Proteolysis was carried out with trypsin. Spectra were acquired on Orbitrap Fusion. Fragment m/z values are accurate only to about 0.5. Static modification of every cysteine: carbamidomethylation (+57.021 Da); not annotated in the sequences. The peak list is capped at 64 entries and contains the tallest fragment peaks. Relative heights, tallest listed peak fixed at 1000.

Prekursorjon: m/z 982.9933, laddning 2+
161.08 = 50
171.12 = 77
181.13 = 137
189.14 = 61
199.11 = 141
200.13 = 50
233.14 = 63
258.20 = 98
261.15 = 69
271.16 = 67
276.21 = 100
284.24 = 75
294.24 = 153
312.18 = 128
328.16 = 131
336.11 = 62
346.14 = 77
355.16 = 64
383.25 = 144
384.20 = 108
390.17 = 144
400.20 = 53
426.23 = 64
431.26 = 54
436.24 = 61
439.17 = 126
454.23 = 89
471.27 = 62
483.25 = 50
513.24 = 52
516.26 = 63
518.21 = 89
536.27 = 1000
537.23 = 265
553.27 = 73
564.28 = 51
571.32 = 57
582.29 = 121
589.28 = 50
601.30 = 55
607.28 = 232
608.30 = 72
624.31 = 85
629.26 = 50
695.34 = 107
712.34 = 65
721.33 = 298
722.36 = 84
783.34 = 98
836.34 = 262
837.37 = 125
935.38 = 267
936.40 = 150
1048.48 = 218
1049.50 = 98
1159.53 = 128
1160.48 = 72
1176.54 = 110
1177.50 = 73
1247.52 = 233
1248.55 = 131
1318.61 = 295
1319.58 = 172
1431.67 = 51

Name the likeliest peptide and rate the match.
GMFPTIAAQIVDNAPYEK 99%

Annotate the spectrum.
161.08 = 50 [a2]
171.12 = 77 [b2-18]
181.13 = 137 [unknown]
189.14 = 61 [b2]
199.11 = 141 [unknown]
200.13 = 50 [unknown]
233.14 = 63 [unknown]
258.20 = 98 [y2-18]
261.15 = 69 [unknown]
271.16 = 67 [unknown]
276.21 = 100 [y2]
284.24 = 75 [unknown]
294.24 = 153 [unknown]
312.18 = 128 [unknown]
328.16 = 131 [unknown]
336.11 = 62 [b3]
346.14 = 77 [unknown]
355.16 = 64 [unknown]
383.25 = 144 [unknown]
384.20 = 108 [unknown]
390.17 = 144 [unknown]
400.20 = 53 [unknown]
426.23 = 64 [unknown]
431.26 = 54 [unknown]
436.24 = 61 [unknown]
439.17 = 126 [y3]
454.23 = 89 [unknown]
471.27 = 62 [unknown]
483.25 = 50 [unknown]
513.24 = 52 [unknown]
516.26 = 63 [b5-18]
518.21 = 89 [y4-18]
536.27 = 1000 [y4]
537.23 = 265 [y4 13C]
553.27 = 73 [unknown]
564.28 = 51 [unknown]
571.32 = 57 [unknown]
582.29 = 121 [unknown]
589.28 = 50 [y5-18]
601.30 = 55 [unknown]
607.28 = 232 [y5]
608.30 = 72 [y5 13C]
624.31 = 85 [y11^2]
629.26 = 50 [b6-18]
695.34 = 107 [unknown]
712.34 = 65 [unknown]
721.33 = 298 [y6]
722.36 = 84 [y6 13C]
783.34 = 98 [unknown]
836.34 = 262 [y7]
837.37 = 125 [y7 13C]
935.38 = 267 [y8]
936.40 = 150 [y8 13C]
1048.48 = 218 [y9]
1049.50 = 98 [y9 13C]
1159.53 = 128 [y10-17]
1160.48 = 72 [y10-17 13C]
1176.54 = 110 [y10]
1177.50 = 73 [y10 13C]
1247.52 = 233 [y11]
1248.55 = 131 [y11 13C]
1318.61 = 295 [y12]
1319.58 = 172 [y12 13C]
1431.67 = 51 [y13]

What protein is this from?
Photosystem II extrinsic protein U (psbU, Q10VH7), residues 78 to 95.

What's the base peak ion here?
m/z 536.27 is identified as y4, representing the last 4 residues (PYEK), charge 1+.